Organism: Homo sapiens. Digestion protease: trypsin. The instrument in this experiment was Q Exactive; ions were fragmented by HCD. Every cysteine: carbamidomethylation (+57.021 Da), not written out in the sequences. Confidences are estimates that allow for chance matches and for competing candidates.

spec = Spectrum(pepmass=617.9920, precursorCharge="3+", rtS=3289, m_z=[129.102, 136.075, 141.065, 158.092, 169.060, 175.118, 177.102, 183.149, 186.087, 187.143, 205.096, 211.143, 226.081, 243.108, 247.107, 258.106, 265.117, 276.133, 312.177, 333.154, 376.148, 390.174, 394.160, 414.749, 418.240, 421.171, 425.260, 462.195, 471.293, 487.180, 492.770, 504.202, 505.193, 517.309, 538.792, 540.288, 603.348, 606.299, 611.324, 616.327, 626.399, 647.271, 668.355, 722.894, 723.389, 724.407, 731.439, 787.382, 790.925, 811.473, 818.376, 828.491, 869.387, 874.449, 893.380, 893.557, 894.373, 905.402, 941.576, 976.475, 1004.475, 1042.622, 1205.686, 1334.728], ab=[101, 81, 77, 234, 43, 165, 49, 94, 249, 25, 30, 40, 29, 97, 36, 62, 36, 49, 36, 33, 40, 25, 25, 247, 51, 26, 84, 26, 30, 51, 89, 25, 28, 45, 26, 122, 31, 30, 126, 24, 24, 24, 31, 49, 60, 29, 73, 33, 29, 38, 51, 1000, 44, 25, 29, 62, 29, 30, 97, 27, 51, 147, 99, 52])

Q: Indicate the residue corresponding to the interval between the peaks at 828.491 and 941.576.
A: The peaks are 113.085 apart, matching leucine or isoleucine (L/I) with residue mass 113.084.

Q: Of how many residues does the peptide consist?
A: A total of 16 residues.

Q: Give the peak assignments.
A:
- 136.075: immonium Y
- 158.092: a(2)
- 169.060: b(2)-NH3
- 175.118: y(1)
- 177.102: internal-GF-CO
- 183.149: internal-IP-CO
- 186.087: b(2)
- 205.096: internal-GF
- 211.143: internal-IP
- 226.081: b(3)-NH3
- 243.108: b(3)
- 247.107: internal-YT-H2O
- 258.106: internal-QE
- 265.117: internal-YT
- 276.133: internal-FQ
- 333.154: internal-GFQ
- 376.148: internal-EYT-H2O
- 390.174: b(4)
- 394.160: internal-EYT
- 414.749: y(7)++
- 418.240: y(3)
- 421.171: internal-QEY
- 462.195: internal-GFQE
- 471.293: y(8)++
- 517.309: y(4)
- 603.348: y(10)++
- 647.271: b(6)
- 722.894: y(12)-H2O++
- 723.389: y(12)-NH3++
- 731.439: y(6)
- 811.473: y(7)-NH3
- 828.491: y(7)
- 893.380: b(8)-H2O
- 941.576: y(8)
- 1042.622: y(9)
- 1205.686: y(10)
- 1334.728: y(11)

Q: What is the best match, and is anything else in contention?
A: NAGFQEYTIPITVKDR
Posterior probability: 0.99
Alternative assignments: none

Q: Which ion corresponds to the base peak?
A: m/z 828.491: y(7), the last 7 residues (PITVKDR), charge 1+.

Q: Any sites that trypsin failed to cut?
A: The sequence shows 1: after K14.

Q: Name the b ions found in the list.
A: b2, b3, b4 and b6.

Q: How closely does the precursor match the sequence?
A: The expected m/z is 617.9915, making the error +0.8 ppm.